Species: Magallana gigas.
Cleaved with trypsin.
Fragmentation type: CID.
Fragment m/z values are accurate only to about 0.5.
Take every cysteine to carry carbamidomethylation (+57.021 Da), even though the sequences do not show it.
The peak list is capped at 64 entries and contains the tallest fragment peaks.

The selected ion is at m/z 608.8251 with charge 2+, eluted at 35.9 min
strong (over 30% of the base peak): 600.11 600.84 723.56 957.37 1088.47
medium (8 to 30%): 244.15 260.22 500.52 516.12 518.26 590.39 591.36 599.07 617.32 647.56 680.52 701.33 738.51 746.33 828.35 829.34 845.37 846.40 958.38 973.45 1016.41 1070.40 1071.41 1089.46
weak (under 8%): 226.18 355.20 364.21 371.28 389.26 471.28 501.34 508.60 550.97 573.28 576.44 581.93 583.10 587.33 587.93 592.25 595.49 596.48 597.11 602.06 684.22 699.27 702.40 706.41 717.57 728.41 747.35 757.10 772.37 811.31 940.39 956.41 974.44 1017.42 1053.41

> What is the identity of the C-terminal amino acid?
K, that is, lysine.

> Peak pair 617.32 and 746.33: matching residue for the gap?
The spacing of 129.01 matches glutamate (E), whose residue mass is 129.04.

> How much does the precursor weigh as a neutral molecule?
1215.636 Da, i.e. (m/z − 1.00728) × 2.

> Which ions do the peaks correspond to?
260.22 = y2 +LK | 389.26 = y3 +E | 518.26 = y4 +E | 617.32 = y5 +V | 746.33 = y6 +E | 845.37 = y7 +V | 973.45 = y8 +Q | 1088.47 = y9 +D | 244.15 = b2 +KD | 471.28 = b4 +QV | 699.27 = b6 +EV | 828.35 = b7 +E | 957.37 = b8 +E | 1070.40 = b9 +L | 728.41 = y6-H2O | 956.41 = y8-NH3 | 226.18 = b2-H2O | 355.20 = b3-NH3 | 811.31 = b7-NH3 | 940.39 = b8-NH3 | 1053.41 = b9-NH3 | 747.35 = y6 13C | 846.40 = y7 13C | 958.38 = b8 13C | 974.44 = y8 13C | 1089.46 = y9 13C

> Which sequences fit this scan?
{"KDQVEVEELK": 0.99}

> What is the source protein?
Stress-70 protein, mitochondrial (CGI_10016162, K1P9D0), residues 641 to 650; number of other genes with the same peptide: 7.

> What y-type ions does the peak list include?
y2, y3, y4, y5, y6, y7, y8 and y9.

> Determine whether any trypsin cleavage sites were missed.
Cleavage did not occur after K1; the total is 1.